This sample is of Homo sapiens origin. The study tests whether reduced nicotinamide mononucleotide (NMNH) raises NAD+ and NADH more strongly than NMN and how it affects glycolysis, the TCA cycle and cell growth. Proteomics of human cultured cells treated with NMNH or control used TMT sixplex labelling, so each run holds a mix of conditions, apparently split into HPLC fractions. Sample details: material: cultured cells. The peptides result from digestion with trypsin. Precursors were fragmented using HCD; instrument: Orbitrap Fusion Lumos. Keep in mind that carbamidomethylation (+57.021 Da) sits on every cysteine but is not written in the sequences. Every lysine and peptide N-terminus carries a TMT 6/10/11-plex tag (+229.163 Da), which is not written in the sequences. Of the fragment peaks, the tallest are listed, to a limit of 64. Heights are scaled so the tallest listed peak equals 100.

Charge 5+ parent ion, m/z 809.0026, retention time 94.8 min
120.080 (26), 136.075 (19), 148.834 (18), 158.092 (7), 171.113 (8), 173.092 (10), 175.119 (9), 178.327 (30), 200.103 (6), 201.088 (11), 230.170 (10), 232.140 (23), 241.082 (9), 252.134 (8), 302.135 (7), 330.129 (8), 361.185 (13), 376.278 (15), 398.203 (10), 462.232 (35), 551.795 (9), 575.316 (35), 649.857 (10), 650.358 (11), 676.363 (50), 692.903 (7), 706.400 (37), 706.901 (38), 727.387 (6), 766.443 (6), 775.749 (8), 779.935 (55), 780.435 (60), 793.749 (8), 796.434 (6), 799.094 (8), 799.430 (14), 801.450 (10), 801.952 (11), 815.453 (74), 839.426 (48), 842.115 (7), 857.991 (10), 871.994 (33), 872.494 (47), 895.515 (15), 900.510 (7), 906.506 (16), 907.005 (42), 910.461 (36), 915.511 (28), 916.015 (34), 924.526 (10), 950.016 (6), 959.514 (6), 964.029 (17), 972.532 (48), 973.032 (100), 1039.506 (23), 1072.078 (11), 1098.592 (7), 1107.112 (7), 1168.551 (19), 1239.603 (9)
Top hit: AMASINERPVIFALSNPTAQAECTAEEAYTLTEGR 99%
PTMs: only the fixed ones
Molecular formula: C170[13C]4H279N46[15N]O59S2
Theoretical neutral mass: 4039.9822 Da
Matched intensity: 82%
Cleavages seen: 19 of 34
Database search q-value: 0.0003
Source protein: NAD-dependent malic enzyme, mitochondrial (ME2, P23368)
Residues: 406-440
Protein's organism: Homo sapiens
Stretches of unproven order: A1-R8, P9-V10, P17-A19, Q20-A25
Explained peaks:
y1: 175.119
y2: 232.140
y3: 361.185
y4: 462.232
y5: 575.316
y6: 676.363
y7: 839.426
y8: 910.461
y9: 1039.506
y10: 1168.551
b8²⁺: 551.795
b10²⁺: 649.857
b11²⁺: 706.400
b12²⁺: 779.935
b13²⁺: 815.453
b14²⁺: 871.994
b15²⁺: 915.511
b16²⁺: 972.532
b19²⁺: 1107.112
y1-NH3: 158.092
b6-H2O: 799.430
b15-H2O²⁺: 906.506
b15-NH3²⁺: 907.005
b16-NH3²⁺: 964.029
b19-NH3²⁺: 1098.592
internal-TA: 173.092
internal-AQ: 200.103
internal-AE: 201.088
internal-TAE: 302.135
internal-AEE: 330.129
internal-PTAQ: 398.203
imm(F): 120.080
imm(Y): 136.075
tag ion: 230.170
b10²⁺ isotope: 650.358
b11²⁺ isotope: 706.901
b12²⁺ isotope: 780.435
b14²⁺ isotope: 872.494
b15²⁺ isotope: 916.015
b16²⁺ isotope: 973.032